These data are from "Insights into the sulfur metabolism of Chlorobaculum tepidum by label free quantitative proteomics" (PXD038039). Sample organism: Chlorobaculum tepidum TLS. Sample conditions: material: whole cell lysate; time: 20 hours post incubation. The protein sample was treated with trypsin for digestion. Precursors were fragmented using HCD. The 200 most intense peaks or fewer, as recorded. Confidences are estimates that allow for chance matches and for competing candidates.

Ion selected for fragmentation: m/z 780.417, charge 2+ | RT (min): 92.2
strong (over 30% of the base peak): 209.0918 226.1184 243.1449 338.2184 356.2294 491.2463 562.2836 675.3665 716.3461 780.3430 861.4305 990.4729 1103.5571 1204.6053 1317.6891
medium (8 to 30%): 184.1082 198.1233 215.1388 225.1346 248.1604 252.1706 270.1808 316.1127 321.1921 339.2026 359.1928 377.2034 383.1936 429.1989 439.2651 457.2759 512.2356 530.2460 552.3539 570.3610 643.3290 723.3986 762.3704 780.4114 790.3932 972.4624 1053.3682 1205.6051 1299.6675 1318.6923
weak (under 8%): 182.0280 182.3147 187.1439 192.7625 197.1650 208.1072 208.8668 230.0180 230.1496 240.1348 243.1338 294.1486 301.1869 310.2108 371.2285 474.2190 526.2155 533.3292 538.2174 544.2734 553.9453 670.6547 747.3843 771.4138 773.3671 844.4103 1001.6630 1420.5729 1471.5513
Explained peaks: 248.1604 y2+, 377.2034 y3+, 491.2463 y4+, 562.2836 y5+, 675.3665 y6+, 790.3932 y7+, 861.4305 y8+, 990.4729 y9+, 1103.5571 y10+, 1204.6053 y11+, 1317.6891 y12+, 723.3986 y13++, 243.1449 b2+, 356.2294 b3+, 457.2759 b4+, 570.3610 b5+, 230.1496 y2-H2O+, 359.1928 y3-H2O+, 474.2190 y4-NH3+, 544.2734 y5-H2O+, 773.3671 y7-NH3+, 844.4103 y8-NH3+, 972.4624 y9-H2O+, 1299.6675 y12-H2O+, 225.1346 b2-H2O+, 226.1184 b2-NH3+, 338.2184 b3-H2O+, 339.2026 b3-NH3+, 439.2651 b4-H2O+, 552.3539 b5-H2O+, 771.4138 precursor-H2O++, 780.4114 precursor++, 187.1439 internal LT-CO, 215.1388 internal LT, 243.1338 internal IE, 316.1127 internal EAD, 429.1989 internal IEAD, 1205.6051 y11+ M+1, 1318.6923 y12+ M+1
Candidates, best first:
1. NKLTIEADIANETK (99%)
Mods: none
Chemical formula: C66H114N18O25
Theoretical neutral mass: 1558.8203 Da
Share of listed intensity explained: 69%
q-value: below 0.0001
Species: Chlorobaculum tepidum